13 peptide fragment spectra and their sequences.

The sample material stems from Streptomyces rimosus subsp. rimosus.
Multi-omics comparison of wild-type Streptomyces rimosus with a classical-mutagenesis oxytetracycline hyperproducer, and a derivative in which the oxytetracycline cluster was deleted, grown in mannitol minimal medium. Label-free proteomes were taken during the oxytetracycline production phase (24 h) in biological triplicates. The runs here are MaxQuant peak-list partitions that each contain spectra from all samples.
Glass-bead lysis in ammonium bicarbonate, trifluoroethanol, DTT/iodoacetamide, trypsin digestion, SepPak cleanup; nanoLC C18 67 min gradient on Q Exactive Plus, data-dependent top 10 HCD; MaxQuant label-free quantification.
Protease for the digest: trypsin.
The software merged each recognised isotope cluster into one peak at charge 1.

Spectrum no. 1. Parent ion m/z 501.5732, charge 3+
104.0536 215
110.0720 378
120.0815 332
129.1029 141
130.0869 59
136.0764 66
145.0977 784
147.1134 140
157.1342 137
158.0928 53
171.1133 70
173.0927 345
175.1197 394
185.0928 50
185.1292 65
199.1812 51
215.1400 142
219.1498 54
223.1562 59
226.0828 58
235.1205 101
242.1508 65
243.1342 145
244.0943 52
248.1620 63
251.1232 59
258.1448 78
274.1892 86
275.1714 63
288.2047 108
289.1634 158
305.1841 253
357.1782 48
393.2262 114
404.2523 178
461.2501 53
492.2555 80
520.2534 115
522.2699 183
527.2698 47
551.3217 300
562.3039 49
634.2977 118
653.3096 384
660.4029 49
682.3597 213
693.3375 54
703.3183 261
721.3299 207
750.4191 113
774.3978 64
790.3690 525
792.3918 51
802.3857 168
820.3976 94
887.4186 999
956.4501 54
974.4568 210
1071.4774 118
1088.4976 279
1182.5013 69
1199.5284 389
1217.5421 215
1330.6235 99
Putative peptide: TAIENSPHMEAFR (confidence 99%)
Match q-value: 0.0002
Source protein: Chaperone protein HtpG (htpG, A0ABY3Z9B6)
Protein positions: 452-464
Neutral mass: 1501.698 Da
Peak annotations: imm. M (104.0536), imm. H (110.0720), imm. F (120.0815), a2 (145.0977), int(AI-CO) (157.1342), y1-NH3 (158.0928), b2 (173.0927), y1 (175.1197), int(SP) (185.0928), int(AI) (185.1292), int(IE-CO) (215.1400), int(EN-H2O) (226.0828), int(PH) (235.1205), int(IE) (243.1342), int(EN) (244.0943), int(IEN) (357.1782), y3 (393.2262), y4 (522.2699), y5 (653.3096), y6 (790.3690), y7 (887.4186), y8-H2O (956.4501), y8 (974.4568), y9-NH3 (1071.4774), y9 (1088.4976), y10-H2O (1199.5284), y10 (1217.5421), y11 (1330.6235)

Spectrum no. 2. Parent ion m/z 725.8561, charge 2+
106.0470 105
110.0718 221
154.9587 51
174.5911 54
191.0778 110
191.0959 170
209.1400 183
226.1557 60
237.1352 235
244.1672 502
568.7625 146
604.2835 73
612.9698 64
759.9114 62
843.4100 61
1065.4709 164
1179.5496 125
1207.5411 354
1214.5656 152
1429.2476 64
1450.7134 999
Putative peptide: HVAENRDQDAAPK (confidence 90%)
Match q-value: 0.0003
Source protein: Pyridoxal phosphate homeostasis protein (SRIMR7_30645, A0ABY3ZDK8)
Protein positions: 57-69
Neutral mass: 1449.698 Da
Peak annotations: imm. H (110.0718), a2 (209.1400), y2-H2O (226.1557), b2 (237.1352), y2 (244.1672), b10++ (568.7625), b11++ (604.2835), b9 (1065.4709), a11 (1179.5496), b11 (1207.5411), y11 (1214.5656), prec (1450.7134)

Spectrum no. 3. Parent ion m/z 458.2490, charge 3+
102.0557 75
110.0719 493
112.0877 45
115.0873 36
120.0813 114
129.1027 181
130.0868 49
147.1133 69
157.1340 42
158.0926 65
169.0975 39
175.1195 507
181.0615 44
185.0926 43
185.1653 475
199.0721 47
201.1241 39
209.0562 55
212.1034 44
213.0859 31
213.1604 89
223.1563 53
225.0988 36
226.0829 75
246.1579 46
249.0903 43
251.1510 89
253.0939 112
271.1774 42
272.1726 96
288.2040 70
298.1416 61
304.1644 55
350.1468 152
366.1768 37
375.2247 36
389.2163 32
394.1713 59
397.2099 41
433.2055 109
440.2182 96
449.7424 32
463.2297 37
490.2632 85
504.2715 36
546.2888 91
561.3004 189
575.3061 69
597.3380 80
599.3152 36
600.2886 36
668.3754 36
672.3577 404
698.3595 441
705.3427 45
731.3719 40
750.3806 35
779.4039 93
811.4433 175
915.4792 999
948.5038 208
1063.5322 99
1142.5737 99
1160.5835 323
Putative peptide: VIPDHLHATVDR (confidence 99%)
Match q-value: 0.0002
Source protein: Phosphoribosylformylglycinamidine cyclo-ligase (purM, A0ABY3Z876)
Protein positions: 273-284
Neutral mass: 1371.725 Da
Peak annotations: imm. H (110.0719), imm. R-NH3 (112.0877), y1-NH3 (158.0926), y1 (175.1195), int(PD-CO) (185.0926), a2 (185.1653), int(TV) (201.1241), int(PD) (213.0859), b2 (213.1604), int(HL-CO) (223.1563), int(DH-CO) (225.0988), int(HL) (251.1510), int(DH) (253.0939), int(PDH) (350.1468), int(DHL) (366.1768), y3 (389.2163), int(IPDH) (463.2297), y4 (490.2632), y5 (561.3004), int(PDHLH) (600.2886), y6 (698.3595), y7 (811.4433), y8 (948.5038), y9 (1063.5322), y10-H2O (1142.5737), y10 (1160.5835)

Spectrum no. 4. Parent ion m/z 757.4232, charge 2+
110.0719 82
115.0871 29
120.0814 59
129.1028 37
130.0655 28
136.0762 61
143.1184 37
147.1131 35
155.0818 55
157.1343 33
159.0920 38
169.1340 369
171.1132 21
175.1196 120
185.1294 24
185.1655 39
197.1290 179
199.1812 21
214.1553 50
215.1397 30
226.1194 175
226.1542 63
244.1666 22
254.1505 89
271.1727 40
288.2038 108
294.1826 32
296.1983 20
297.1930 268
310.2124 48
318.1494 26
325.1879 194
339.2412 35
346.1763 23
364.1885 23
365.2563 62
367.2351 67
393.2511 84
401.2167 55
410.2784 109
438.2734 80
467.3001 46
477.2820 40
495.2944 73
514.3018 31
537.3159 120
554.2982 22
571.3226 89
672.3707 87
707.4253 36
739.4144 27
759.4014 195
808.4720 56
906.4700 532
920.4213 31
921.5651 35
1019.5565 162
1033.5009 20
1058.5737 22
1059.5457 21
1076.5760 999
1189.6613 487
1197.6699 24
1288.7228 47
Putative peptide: AGPVLGIFSTGPEIR (confidence 99%)
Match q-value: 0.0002
Source protein: Glycerol uptake facilitator protein (glpF1, A0ABY3ZB93)
Protein positions: 138-152
Neutral mass: 1512.832 Da
Peak annotations: imm. F (120.0814), int(LG-CO) (143.1184), int(GP) (155.0818), int(PV-CO) (169.1340), int(LG) (171.1132), y1 (175.1196), int(PV) (197.1290), b3 (226.1194), int(GPV) (254.1505), y2 (288.2038), a4 (297.1930), int(PVL) (310.2124), b4 (325.1879), int(GPVL) (367.2351), a5 (410.2784), b5 (438.2734), a6 (467.3001), b6-H2O (477.2820), b6 (495.2944), y4 (514.3018), y5-NH3 (554.2982), y5 (571.3226), y6 (672.3707), y7 (759.4014), y8 (906.4700), y9 (1019.5565), y10-H2O (1058.5737), y10-NH3 (1059.5457), y10 (1076.5760), y11 (1189.6613), y12 (1288.7228)

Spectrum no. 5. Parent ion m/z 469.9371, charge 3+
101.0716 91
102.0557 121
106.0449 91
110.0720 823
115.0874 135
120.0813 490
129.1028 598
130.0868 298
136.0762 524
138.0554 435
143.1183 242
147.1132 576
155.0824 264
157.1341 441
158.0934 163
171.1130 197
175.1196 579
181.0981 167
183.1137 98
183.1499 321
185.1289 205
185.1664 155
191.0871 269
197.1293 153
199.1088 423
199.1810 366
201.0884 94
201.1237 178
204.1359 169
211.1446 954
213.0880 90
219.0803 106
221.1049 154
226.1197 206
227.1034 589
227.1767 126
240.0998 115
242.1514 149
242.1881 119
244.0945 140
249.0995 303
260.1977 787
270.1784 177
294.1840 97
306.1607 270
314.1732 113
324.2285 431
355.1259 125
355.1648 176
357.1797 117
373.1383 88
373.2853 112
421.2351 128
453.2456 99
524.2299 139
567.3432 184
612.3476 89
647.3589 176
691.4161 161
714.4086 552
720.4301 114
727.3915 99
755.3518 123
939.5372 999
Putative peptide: ALGLGGHLGSLEVGK (confidence 90%)
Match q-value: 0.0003
Source protein: Atrazine chlorohydrolase (atzA, A0ABY3ZB80)
Protein positions: 360-374
Neutral mass: 1406.789 Da
Peak annotations: imm. E (102.0557), imm. H (110.0720), y1-H2O (129.1028), y1-NH3 (130.0868), y1 (147.1132), a2 (157.1341), b2 (185.1289), y2 (204.1359), b3 (242.1514), y13++ (612.3476), y9 (939.5372)

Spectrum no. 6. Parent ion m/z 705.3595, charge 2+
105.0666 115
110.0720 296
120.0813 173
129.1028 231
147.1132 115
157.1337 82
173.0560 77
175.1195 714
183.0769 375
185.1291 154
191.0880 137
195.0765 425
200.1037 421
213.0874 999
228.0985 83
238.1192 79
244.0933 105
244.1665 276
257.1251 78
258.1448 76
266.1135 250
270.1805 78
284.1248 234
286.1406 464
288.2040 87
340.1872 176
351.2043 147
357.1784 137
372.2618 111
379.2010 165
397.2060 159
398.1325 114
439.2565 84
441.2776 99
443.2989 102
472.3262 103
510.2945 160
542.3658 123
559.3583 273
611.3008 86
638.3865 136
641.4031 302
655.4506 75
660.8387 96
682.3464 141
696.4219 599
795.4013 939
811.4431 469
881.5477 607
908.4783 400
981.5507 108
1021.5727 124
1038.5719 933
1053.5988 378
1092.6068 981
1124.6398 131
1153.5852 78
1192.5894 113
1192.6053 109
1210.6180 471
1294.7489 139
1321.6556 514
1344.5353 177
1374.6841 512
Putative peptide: AQGDGGLDHSALLR (confidence 99%)
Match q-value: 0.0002
Neutral mass: 1408.704 Da
Peak annotations: imm. H (110.0720), y1 (175.1195), b2-NH3 (183.0769), b2 (200.1037), b3 (257.1251), int(GLD) (286.1406), y2 (288.2040), y4 (472.3262), y5 (559.3583), y13-H2O++ (660.8387), y6 (696.4219), y7 (811.4431), y9 (981.5507), y10 (1038.5719), y12-H2O (1192.6053), y12 (1210.6180), y13-NH3 (1321.6556)

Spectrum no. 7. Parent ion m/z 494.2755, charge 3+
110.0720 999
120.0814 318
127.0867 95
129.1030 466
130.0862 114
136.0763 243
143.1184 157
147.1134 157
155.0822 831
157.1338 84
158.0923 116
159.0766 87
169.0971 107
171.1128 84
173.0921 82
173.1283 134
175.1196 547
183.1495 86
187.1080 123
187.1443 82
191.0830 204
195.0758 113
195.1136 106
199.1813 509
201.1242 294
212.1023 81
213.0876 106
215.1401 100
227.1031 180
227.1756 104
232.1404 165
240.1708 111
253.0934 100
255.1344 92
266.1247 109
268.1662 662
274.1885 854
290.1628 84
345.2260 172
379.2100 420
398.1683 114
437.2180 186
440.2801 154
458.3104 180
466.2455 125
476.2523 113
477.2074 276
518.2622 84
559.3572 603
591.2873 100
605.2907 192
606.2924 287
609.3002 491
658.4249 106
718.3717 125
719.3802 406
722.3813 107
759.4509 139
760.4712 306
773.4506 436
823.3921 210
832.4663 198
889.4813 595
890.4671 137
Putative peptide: HGIETAVDVTLLGR (confidence 99%)
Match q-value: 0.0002
Source protein: Phosphate-specific transport system accessory protein PhoU (SRIMR7_16395, A0ABY3Z0C0)
Protein positions: 175-188
Neutral mass: 1479.805 Da
Peak annotations: imm. H (110.0720), y1-NH3 (158.0923), y1 (175.1196), y2 (232.1404), b3-H2O (290.1628), y3 (345.2260), b4 (437.2180), y4 (458.3104), y5 (559.3572), b6-H2O (591.2873), b6 (609.3002), y6 (658.4249), y7 (773.4506), b8 (823.3921)

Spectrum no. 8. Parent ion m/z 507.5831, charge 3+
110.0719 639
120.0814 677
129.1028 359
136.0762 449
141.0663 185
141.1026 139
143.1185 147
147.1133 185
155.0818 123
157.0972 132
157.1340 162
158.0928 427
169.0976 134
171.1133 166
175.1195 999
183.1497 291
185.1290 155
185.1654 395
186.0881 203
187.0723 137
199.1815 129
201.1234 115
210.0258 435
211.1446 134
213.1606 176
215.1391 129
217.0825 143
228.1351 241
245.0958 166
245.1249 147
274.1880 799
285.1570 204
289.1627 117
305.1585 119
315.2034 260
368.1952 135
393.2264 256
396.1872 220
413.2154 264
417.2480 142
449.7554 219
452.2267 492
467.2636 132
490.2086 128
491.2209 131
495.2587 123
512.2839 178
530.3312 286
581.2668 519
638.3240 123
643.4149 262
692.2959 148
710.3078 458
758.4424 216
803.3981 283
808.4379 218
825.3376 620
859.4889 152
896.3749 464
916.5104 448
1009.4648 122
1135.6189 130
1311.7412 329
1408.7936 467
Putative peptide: NAVGAVLADEEYNR (confidence 99%)
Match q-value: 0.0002
Source protein: Preprotein translocase subunit YajC (SRIMR7_34230, A0ABY3ZA70)
Protein positions: 76-89
Neutral mass: 1519.727 Da
Peak annotations: imm. Y (136.0762), a2 (158.0928), y1 (175.1195), b2 (186.0881), int(AVG) (228.1351), b3 (285.1570), y2 (289.1627), b5-NH3 (396.1872), b5 (413.2154), y3 (452.2267), b6-NH3 (495.2587), b6 (512.2839), y4 (581.2668), y5-H2O (692.2959), y5 (710.3078), y6 (825.3376), y7 (896.3749), y8 (1009.4648)

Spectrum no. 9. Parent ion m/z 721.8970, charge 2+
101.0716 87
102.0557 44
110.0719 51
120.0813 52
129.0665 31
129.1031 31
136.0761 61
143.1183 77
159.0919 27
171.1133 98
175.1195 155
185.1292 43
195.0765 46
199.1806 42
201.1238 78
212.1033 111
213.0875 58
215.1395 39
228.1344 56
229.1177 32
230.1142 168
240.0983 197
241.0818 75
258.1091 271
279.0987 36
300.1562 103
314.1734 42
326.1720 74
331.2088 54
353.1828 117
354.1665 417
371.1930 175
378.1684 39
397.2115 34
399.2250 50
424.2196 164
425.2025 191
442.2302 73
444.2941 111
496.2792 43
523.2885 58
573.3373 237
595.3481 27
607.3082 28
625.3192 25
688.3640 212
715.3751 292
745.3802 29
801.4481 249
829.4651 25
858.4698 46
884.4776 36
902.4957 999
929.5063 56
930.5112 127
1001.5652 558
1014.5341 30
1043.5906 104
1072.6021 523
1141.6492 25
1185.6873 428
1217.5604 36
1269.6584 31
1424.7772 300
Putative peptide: QELAVTLDEIGVR (confidence 99%)
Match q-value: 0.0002
Source protein: DUF3618 domain-containing protein (SRIMR7_25800, A0ABY3Z5H0)
Protein positions: 19-31
Neutral mass: 1441.779 Da
Peak annotations: a1 (101.0716), imm. E (102.0557), int(AV-CO) (143.1183), int(AV) (171.1133), y1 (175.1195), int(LA) (185.1292), int(VT) (201.1238), int(TL) (215.1395), int(LD) (229.1177), a2 (230.1142), b2-H2O (240.0983), b2-NH3 (241.0818), b2 (258.1091), int(EIG) (300.1562), int(ELA) (314.1734), y3 (331.2088), b3-H2O (353.1828), b3-NH3 (354.1665), b3 (371.1930), int(EIGV) (399.2250), b4-H2O (424.2196), b4-NH3 (425.2025), b4 (442.2302), y4 (444.2941), b5-H2O (523.2885), y5 (573.3373), b6-NH3 (625.3192), y6 (688.3640), y7 (801.4481), y8-H2O (884.4776), y8 (902.4957), y9 (1001.5652), y10 (1072.6021), y11 (1185.6873)

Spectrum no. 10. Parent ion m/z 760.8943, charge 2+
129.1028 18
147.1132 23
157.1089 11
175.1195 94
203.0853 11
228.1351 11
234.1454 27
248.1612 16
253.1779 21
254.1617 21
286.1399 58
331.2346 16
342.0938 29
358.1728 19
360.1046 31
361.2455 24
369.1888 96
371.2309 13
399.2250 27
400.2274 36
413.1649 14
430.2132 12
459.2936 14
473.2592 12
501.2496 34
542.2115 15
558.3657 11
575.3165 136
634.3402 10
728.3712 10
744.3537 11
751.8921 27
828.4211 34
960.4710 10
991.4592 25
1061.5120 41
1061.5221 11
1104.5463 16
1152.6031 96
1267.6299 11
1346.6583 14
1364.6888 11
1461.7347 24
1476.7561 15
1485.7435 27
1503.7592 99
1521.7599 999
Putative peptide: RPDGPHTTELIER (confidence 99%)
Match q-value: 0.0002
Source protein: 3-dehydroquinate synthase (aroB1, A0ABY3ZCV8)
Protein positions: 213-225
Neutral mass: 1519.774 Da
Peak annotations: y1-H2O (157.1089), y1 (175.1195), b2 (254.1617), b3 (369.1888), prec-H2O++ (751.8921), b9 (991.4592), b10 (1104.5463), y10 (1152.6031), y11 (1267.6299), y12 (1364.6888)

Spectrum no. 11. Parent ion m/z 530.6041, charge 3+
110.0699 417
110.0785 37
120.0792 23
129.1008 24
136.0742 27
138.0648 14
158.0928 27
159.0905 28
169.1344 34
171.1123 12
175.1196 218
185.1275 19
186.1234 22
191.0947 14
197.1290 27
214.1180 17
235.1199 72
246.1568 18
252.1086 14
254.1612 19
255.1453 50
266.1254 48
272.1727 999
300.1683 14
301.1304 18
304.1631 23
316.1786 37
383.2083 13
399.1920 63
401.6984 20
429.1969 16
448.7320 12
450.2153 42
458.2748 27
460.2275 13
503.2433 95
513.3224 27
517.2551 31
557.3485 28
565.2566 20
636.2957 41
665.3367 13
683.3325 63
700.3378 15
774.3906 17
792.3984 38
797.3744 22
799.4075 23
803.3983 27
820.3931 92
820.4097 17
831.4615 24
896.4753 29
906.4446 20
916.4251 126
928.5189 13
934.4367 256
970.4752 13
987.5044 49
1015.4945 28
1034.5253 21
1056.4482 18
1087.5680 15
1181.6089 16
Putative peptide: HPVWYHNVVADPR (confidence 99%)
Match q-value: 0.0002
Source protein: Nitroreductase (SRIMR7_00860, A0ABY3YWQ8)
Protein positions: 77-89
Neutral mass: 1588.790 Da
Peak annotations: imm. H (110.0699), imm. Y (136.0742), y1-NH3 (158.0928), imm. W (159.0905), int(PV-CO) (169.1344), int(VA) (171.1123), y1 (175.1196), int(NV-CO) (186.1234), int(PV) (197.1290), int(NV) (214.1180), b2 (235.1199), int(HN) (252.1086), y2-H2O (254.1612), y2-NH3 (255.1453), y2 (272.1727), int(YH) (301.1304), b3-H2O (316.1786), int(PVW) (383.2083), b6-H2O++ (401.6984), b8++ (517.2551), b5 (683.3325), a6 (792.3984), int(PVWYHN) (797.3744), b6 (820.3931), a7 (906.4446), b7-H2O (916.4251), b7 (934.4367), b8-H2O (1015.4945)

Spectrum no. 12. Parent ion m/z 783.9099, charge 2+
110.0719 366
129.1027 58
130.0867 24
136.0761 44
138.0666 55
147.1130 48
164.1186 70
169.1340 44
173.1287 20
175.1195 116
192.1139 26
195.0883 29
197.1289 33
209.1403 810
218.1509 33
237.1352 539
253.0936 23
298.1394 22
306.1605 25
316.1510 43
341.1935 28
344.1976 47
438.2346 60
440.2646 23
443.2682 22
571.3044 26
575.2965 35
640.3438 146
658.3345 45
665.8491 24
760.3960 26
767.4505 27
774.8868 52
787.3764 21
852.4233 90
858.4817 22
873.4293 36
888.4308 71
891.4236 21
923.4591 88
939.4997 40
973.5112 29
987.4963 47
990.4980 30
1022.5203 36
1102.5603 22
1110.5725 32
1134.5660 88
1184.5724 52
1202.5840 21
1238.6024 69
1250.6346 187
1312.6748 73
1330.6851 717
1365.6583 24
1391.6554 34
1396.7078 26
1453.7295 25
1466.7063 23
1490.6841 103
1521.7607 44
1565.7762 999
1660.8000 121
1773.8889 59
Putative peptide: HVPVFVTESMVGHK (confidence 99%)
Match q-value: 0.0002
Source protein: Small ribosomal subunit protein uS19 (rpsS, A0ABY3Z4J7)
Protein positions: 57-70
Neutral mass: 1565.805 Da
Peak annotations: imm. H (110.0719), y1-H2O (129.1027), y1-NH3 (130.0867), y1 (147.1130), int(VP-CO) (169.1340), int(GH) (195.0883), int(VP) (197.1289), a2 (209.1403), b2 (237.1352), y3 (341.1935), int(PVF) (344.1976), y4 (440.2646), int(VPVF) (443.2682), y5 (571.3044), y6 (658.3345), y12++ (665.8491), y7 (787.3764), y8 (888.4308), y9 (987.4963), y10 (1134.5660), y12-H2O (1312.6748), y12 (1330.6851)

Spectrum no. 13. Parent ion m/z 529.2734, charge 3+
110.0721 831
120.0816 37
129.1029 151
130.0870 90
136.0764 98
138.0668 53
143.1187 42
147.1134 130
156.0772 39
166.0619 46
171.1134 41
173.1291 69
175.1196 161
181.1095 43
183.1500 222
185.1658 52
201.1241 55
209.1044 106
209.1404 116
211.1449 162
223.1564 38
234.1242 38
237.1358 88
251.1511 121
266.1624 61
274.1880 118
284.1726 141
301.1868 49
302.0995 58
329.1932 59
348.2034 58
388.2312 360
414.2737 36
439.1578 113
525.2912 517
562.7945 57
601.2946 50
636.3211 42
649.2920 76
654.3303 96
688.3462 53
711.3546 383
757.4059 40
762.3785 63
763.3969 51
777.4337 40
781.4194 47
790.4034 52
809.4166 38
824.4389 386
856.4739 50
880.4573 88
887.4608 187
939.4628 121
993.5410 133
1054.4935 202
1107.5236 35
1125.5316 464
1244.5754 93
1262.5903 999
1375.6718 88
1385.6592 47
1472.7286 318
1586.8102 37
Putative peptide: LPLHADDLGEHGGVR (confidence 99%)
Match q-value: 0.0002
Source protein: AAA ATPase forming ring-shaped complexes (arc, A0ABY3ZAC1)
Protein positions: 435-449
Neutral mass: 1584.798 Da
Peak annotations: imm. H (110.0721), int(LG-CO) (143.1187), int(LG) (171.1134), y1 (175.1196), int(HA-CO) (181.1095), a2 (183.1500), int(HA) (209.1044), b2 (211.1449), int(LH-CO) (223.1564), int(LH) (251.1511), y2 (274.1880), int(ADD) (302.0995), int(PLH) (348.2034), y4 (388.2312), int(HADD) (439.1578), y5 (525.2912), y6-H2O (636.3211), int(PLHADD) (649.2920), y6 (654.3303), y13++ (688.3462), y7 (711.3546), b7 (762.3785), y8 (824.4389), y9 (939.4628), y10 (1054.4935), y11-H2O (1107.5236), y11 (1125.5316), y12-H2O (1244.5754), y12 (1262.5903), y13 (1375.6718), y14 (1472.7286)